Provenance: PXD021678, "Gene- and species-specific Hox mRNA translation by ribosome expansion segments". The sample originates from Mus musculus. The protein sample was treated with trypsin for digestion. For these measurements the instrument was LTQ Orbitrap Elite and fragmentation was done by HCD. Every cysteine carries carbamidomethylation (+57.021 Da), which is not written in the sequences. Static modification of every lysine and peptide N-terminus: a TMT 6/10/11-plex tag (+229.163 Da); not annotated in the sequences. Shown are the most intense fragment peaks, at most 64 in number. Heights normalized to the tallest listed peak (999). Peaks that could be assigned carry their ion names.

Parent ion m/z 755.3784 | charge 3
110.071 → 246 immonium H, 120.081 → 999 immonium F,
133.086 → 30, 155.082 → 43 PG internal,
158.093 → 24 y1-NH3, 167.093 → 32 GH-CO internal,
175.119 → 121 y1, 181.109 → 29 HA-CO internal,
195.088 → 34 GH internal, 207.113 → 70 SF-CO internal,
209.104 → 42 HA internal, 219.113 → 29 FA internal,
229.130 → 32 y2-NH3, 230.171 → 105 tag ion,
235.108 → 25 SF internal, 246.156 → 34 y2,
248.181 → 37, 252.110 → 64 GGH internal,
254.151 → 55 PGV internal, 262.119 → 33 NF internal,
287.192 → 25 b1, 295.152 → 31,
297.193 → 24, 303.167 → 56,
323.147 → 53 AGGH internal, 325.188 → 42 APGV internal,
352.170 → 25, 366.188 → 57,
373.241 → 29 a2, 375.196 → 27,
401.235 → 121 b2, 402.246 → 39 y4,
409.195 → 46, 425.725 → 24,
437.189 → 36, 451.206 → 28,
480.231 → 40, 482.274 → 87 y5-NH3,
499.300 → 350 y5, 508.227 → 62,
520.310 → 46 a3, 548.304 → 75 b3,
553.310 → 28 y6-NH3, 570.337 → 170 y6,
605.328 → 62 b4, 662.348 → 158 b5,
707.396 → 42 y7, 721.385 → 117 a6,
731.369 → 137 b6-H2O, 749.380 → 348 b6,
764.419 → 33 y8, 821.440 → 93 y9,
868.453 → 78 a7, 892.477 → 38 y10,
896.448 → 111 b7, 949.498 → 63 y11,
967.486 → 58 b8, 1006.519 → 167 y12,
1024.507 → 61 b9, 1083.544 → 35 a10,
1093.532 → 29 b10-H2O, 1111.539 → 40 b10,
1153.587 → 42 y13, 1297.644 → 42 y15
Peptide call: GNFGGSFAGSFGGAGGHAPGVAR
Confidence: confident
Modifications: only the fixed ones | Theoretical neutral mass: 2263.1086 Da | Mass error: +2.1 ppm | Backbone bonds with an ion: 21 of 22 | Protein: Heterogeneous nuclear ribonucleoprotein M (Hnrnpm, Q9D0E1) | Protein's organism: Mus musculus | Neutral mass: 2263.113 Da